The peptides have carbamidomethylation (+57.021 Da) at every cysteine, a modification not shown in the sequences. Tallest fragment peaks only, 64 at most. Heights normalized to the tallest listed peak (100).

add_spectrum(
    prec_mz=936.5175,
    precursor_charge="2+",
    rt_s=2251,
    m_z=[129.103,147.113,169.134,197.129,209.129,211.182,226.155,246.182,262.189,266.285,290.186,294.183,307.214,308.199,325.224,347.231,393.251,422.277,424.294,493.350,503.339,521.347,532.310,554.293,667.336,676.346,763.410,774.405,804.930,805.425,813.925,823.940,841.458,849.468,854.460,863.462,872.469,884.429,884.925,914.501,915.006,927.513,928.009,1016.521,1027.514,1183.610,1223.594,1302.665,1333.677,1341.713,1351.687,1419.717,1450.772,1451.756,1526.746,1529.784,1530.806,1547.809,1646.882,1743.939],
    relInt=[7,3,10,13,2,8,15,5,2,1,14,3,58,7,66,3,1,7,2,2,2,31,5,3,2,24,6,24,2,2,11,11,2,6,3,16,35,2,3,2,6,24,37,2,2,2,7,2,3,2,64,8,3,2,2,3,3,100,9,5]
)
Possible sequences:
* KPVPVPAGVTGSVEGQTVK, carrying a sodium ion in place of a proton (+21.982 Da) at an undetermined site: high
Organism: Brucella abortus; Measured neutral mass: 1871.020 Da
Annotated peaks: 1547.809 y16, 325.224 b3, 1351.687 y14, 307.214 b3-H2O, 928.009 p-NH3^2, 872.469 y18^2, 521.347 b5, 774.405 y16^2, 927.513 p-H2O^2, 676.346 y14^2, 863.462 b18^2, 226.155 b2, 197.129 PV internal, 813.925 b17^2, 823.940 y17^2, 169.134 PV-CO internal, 1646.882 y17, 422.277 b4, 308.199 b3-NH3, 129.103 y1-H2O, 763.410 b16^2, 1743.939 y18, 532.310 y5, 246.182 y2, 147.113 y1, 1529.784 y16-H2O, 347.231 y3, 1333.677 y14-H2O, 1450.772 y15, 294.183 PVP internal, 854.460 b18-H2O^2, 1183.610 y12, 805.425 b17-NH3^2, 1027.514 y10, 804.930 b17-H2O^2, 667.336 y14-H2O^2, 493.350 a5, 209.129 b2-NH3, 503.339 b5-H2O, 393.251 PVPV internal

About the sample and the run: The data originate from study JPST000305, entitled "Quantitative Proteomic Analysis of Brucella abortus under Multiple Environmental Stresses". This sample is of Brucella abortus origin. Recorded for this sample: strain: 104-M; material: cells. Proteins were subjected to digestion with trypsin. Run on Q Exactive.